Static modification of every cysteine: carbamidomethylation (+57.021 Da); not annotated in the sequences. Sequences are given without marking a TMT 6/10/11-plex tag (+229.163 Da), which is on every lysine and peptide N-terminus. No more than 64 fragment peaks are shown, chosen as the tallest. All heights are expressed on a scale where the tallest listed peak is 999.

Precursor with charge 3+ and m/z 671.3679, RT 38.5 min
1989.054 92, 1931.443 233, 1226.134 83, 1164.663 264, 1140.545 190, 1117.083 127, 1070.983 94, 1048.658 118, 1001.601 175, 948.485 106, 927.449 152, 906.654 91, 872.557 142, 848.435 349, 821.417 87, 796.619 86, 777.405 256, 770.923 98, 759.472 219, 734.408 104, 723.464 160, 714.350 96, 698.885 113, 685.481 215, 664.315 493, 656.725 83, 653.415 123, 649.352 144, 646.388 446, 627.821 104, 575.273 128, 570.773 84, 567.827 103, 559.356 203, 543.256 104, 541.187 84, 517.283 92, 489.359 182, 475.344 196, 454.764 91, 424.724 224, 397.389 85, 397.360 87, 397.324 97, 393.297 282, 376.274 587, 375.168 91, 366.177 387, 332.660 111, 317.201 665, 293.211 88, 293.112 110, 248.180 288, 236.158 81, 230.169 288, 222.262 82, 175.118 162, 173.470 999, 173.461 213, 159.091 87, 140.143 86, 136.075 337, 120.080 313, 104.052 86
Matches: {"ESAM[Oxidation]IAYELLSTILGR": 0.98}
Modifications: oxidation on M4
Calculated monoisotopic mass: 2011.0863 Da
Cleavages seen: 10 of 15
Protein match: Ribosomal protein L19 (CTHT_0047080, G0S9T3)
Residues: 1418-1433
Marked peaks:
* 175.12 = y1 +R
* 559.36 = y5
* 646.39 = y6 +S
* 759.47 = y7 +L
* 872.56 = y8 +L
* 1001.60 = y9 +E
* 1164.66 = y10 +Y
* 517.28 = b3 +ESA
* 664.32 = b4 +M[Oxidation]
* 777.41 = b5 +I
* 848.44 = b6 +A
* 1140.55 = b8 +YE
* 104.05 = Imm-M
* 136.08 = Imm-Y
* 230.17 = intact tag

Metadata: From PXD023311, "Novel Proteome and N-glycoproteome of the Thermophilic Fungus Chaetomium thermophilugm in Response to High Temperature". Material from Thermochaetoides thermophila was analysed. Experimental condition: strain: CGMCC 3.17990; material: mycelium; medium: CCM medium; time: 3 days growth; temperature: 30, 50 and 55 °C mixed in one TMT set; fraction: 12. Proteins were cut into peptides with trypsin. Instrument and fragmentation method: Q Exactive Plus, HCD.